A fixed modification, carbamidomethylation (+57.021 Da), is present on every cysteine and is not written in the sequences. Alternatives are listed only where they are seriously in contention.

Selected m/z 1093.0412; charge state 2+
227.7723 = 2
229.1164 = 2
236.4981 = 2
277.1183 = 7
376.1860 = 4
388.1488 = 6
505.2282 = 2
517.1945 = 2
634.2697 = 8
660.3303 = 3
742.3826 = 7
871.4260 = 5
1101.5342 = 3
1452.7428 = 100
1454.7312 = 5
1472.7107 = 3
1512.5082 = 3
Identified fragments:
742.3826,y6
871.4260,y7
1452.7428,y13
634.2697,b5
388.1488,b3-H2O
517.1945,b4-H2O
229.1164,int EV
277.1183,int EF
376.1860,int FEV
505.2282,int EFEV
Candidates, best first: {"EEFEVVPAALTQEPNIENR": "tentative"}
Observed mass: 2184.068 Da

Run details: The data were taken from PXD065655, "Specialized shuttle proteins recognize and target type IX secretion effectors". The origin of the sample is Flavobacterium johnsoniae. Sample details: strain: CJ1827 (streptomycin-resistant derivative of ATCC 17061); material: cell lysate; medium: Casitone Yeast Extract (CYE); extract: anti-GFP co-immunoprecipitation after DSSO cross-linking. Protein digestion was performed with trypsin. Acquisition instrument: Q Exactive Plus. Multiply charged fragments may be listed at their singly charged m/z, since the data were charge-deconvoluted.